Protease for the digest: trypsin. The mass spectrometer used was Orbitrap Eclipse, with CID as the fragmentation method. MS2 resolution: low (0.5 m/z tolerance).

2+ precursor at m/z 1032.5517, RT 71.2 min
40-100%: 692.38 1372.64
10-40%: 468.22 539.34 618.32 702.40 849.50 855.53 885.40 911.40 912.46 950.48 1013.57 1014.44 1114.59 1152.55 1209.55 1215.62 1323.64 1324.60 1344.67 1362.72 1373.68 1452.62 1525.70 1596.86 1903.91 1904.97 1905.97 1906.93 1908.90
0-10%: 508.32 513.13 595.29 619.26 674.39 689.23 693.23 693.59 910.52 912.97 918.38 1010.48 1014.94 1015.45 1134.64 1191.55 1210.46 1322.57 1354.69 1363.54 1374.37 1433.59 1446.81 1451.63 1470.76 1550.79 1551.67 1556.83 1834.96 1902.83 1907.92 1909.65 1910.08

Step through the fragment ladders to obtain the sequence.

The neutral mass calculated from the precursor m/z 1032.5517 and charge 2+ is 2063.089 Da.

y ions in order from the C-terminus, measured from water plus a proton (19.018):
y2 508.32: +489.30 = possibly G + K(+304.21) (order not shown)
y3 595.29: +86.97 = S
y4 692.38: +97.09 = P
y5 855.53: +163.15 = Y
y6 912.46: +56.93 = G
y7 1013.57: +101.11 = T
y8 1114.59: +101.02 = T
y9 1215.62: +101.03 = T
y10 1362.72: +147.10 = F
y11 1525.70: +162.98 = Y
y12 1596.86: +71.16 = A
Remaining mass between the last y ion and MH+: 467.24 = Y with the terminal +304.21

b series, read from the N-terminus, starting from a proton (1.007):
b1 468.22: +467.21 = Y with the terminal +304.21
b2 539.34: +71.12 = A
b3 702.40: +163.06 = Y
b4 849.50: +147.10 = F
b5 950.48: +100.98 = T
b7 1152.55: +202.07 = possibly A + M, or D + S, or T + T (order not shown)
b8 1209.55: +57.00 = G
b9 1372.64: +163.09 = Y
b11 1556.83: +184.19 = possibly A + L/I, or P + S (order not shown)
Beyond the last b ion, up to the whole peptide (MH+, less water): 489.26 = possibly G + K(+304.21) (order not shown)

Result: (tmtpro)-YAYFTTTGYPS[489.30 Da], incomplete where a mass is shown.

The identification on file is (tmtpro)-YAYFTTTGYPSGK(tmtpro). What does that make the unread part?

489.30 Da is GK(tmtpro), whose residues add up to 489.324.
Calculated mass 2063.086 Da; observed 2063.089 Da.

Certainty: 0.99
Peak labels:
468.22	b1
508.32	y2
539.34	b2
595.29	y3
692.38	y4
693.23	y4 13C
702.40	b3
849.50	b4
855.53	y5
912.46	y6
950.48	b5
1013.57	y7
1114.59	y8
1134.64	b7-H2O
1152.55	b7
1191.55	b8-H2O
1209.55	b8
1210.46	b8 13C
1215.62	y9
1344.67	y10-H2O or a9
1354.69	b9-H2O
1362.72	y10
1363.54	y10 13C
1372.64	b9
1373.68	b9 13C
1451.63	b10-H2O
1525.70	y11
1556.83	b11
1596.86	y12